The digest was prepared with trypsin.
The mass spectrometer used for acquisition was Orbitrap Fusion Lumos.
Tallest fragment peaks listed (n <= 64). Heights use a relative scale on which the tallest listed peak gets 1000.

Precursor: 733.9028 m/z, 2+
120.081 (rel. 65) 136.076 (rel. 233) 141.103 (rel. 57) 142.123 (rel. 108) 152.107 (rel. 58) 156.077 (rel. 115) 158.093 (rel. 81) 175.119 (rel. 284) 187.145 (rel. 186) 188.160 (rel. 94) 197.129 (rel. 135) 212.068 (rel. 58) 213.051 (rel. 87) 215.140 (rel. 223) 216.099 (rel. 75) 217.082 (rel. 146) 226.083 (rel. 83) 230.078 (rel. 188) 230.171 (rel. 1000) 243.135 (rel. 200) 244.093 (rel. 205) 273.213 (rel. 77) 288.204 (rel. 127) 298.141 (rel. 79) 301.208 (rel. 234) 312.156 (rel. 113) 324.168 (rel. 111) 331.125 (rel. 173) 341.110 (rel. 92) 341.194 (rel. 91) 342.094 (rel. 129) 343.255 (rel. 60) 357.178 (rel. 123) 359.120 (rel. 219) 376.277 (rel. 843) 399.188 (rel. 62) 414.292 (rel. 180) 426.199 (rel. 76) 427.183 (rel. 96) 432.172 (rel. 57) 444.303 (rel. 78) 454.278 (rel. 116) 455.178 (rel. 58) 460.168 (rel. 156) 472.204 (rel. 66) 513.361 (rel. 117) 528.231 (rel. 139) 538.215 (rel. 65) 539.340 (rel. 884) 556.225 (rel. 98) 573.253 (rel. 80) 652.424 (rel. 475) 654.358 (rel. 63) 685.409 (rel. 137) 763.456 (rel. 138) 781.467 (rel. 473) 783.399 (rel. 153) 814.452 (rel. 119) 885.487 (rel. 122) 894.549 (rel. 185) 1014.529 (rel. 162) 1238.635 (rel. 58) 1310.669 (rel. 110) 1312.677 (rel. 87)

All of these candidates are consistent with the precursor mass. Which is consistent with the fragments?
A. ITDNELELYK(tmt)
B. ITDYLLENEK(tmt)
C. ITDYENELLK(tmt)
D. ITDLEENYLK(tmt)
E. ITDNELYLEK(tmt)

Option A.

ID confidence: firm
What each peak is:
imm(Y): 136.076
a2: 187.145
b2-H2O: 197.129
b2: 215.140
intact tag: 230.171
b3-H2O: 312.156
int TDN: 331.125
int DNE-H2O: 341.110
int NEL: 357.178
int DNE: 359.120
y1: 376.277
b4-H2O: 426.199
b4-NH3: 427.183
int TDNE: 460.168
int DNEL: 472.204
y2: 539.340
b5-NH3: 556.225
b5: 573.253
y3: 652.424
y4-H2O: 763.456
y4: 781.467
y5: 894.549